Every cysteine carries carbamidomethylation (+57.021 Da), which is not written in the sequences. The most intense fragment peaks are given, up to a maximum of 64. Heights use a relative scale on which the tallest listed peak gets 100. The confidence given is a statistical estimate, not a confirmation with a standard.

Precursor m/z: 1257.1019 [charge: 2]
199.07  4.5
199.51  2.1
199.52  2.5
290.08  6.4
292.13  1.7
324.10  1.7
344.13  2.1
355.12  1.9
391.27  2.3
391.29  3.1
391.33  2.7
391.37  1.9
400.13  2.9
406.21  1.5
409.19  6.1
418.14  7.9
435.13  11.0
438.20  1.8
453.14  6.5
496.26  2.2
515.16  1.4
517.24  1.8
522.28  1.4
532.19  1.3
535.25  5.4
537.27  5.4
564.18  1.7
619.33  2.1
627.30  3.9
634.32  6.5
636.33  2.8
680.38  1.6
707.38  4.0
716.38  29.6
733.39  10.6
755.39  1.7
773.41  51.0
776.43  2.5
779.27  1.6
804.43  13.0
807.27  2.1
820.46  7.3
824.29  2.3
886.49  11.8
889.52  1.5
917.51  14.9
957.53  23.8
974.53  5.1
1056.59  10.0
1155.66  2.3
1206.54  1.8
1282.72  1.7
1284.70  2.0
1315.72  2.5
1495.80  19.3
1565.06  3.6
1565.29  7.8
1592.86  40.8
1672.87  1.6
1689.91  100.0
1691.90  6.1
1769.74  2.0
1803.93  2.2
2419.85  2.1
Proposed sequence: EYCEQNPPPNEVVAIGPPIMMK (confident, 99%)
Mods: only the fixed ones; Theoretical neutral mass: 2512.1800 Da; Precursor error: +3.7 ppm; Matched intensity: 74%; Cleavages seen: 14 of 21; Protein: Sulfide dehydrogenase subunit beta (sudB, A0A0B7GTU7); Order not fixed by the main ion series: E1-C3, E4-N6, P9-N10, M20-K22
Peaks accounted for:
| m/z | ion |
|---|---|
| 290.08 | int(CE) |
| 324.10 | int(YC) |
| 400.13 | int(CEQ-H2O) |
| 406.21 | int(NPPP) |
| 409.19 | y3+ |
| 418.14 | int(CEQ) |
| 435.13 | b3-H2O+ |
| 438.20 | int(PPNE) |
| 453.14 | b3+ |
| 522.28 | y4+ |
| 532.19 | int(CEQN) |
| 535.25 | int(PPPNE) |
| 537.27 | int(PPNEV) |
| 564.18 | b4-H2O+ |
| 619.33 | y5+ |
| 634.32 | int(PPPNEV) |
| 636.33 | int(PPNEVV) |
| 716.38 | y6+ |
| 773.41 | y7+ |
| 807.27 | b6-NH3+ |
| 824.29 | b6+ |
| 886.49 | y8+ |
| 957.53 | y9+ |
| 1056.59 | y10+ |
| 1155.66 | y11+ |
| 1284.70 | y12+ |
| 1495.80 | y14+ |
| 1592.86 | y15+ |
| 1672.87 | y16-NH3+ |
| 1689.91 | y16+ |

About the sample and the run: Conditions of this sample: organism: Treponema phagedenis; material: cell pellet. The digest was prepared with trypsin. Data acquired on Q Exactive.